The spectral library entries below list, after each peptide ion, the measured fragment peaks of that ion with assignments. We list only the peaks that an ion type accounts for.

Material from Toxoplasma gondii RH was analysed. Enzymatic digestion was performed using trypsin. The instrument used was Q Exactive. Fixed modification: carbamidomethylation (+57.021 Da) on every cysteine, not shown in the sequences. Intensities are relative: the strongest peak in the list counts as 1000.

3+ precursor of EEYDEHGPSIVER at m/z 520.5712
(102.055,89) [a1]
(110.072,759) [imm. H]
(136.076,1000) [imm. Y]
(175.119,303) [y1]
(231.097,78) [a2]
(241.080,128) [b2-H2O]
(304.162,65) [y2]
(403.230,254) [y3]
(447.742,253) [y8^2]
(503.262,183) [y9-H2O^2]
(516.315,81) [y4]
(569.778,256) [y10^2]
(603.342,122) [y5]
(651.310,211) [y11^2]
(651.812,241) [y11^2 13C]
(700.400,161) [y6]
(757.423,331) [y7]
Certainty: 99%